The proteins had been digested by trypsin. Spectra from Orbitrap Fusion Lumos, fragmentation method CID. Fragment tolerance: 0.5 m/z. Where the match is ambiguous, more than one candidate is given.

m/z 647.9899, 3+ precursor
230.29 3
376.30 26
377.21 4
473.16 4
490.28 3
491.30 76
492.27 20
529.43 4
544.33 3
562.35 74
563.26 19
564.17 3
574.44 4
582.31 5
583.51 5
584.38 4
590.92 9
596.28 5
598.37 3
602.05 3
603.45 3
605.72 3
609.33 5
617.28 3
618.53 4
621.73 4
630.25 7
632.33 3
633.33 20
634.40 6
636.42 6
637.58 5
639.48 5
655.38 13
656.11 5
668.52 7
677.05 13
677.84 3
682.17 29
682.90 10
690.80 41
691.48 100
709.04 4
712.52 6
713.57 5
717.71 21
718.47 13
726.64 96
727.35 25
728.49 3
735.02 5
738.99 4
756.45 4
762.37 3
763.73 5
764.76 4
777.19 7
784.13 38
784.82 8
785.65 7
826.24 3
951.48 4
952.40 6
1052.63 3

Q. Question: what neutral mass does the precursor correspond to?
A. It is 1940.948 Da, since (m/z − 1.00728) × 3 gives that value.

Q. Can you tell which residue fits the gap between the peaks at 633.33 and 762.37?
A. The interval measures 129.04 and matches glutamate (E), residue mass 129.04.

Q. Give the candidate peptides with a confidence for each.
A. GYAFVHFETQEAADK(tmt) (firm, 99%)

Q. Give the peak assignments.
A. 376.30: y1; 377.21: y1 isotope; 491.30: y2; 492.27: y2 isotope; 544.33: y3-H2O; 562.35: y3; 563.26: y3 isotope; 590.92: b10^2+; 633.33: y4; 655.38: b11^2+; 682.17: b12-H2O^2+ or b12-NH3^2+; 690.80: b12^2+; 717.71: b13-H2O^2+ or b13-NH3^2+; 726.64: b13^2+; 762.37: y5; 784.13: b14^2+; 951.48: b8; 1052.63: b9

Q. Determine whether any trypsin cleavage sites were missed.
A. It has none.

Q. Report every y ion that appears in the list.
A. y1, y2, y3, y4 and y5.

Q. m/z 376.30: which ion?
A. The ion y1 accounts for m/z 376.30: the last residue (K), charge 1+.

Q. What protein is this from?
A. Polyadenylate-binding protein 4 (PABPC4, Q13310), residues 139 to 153.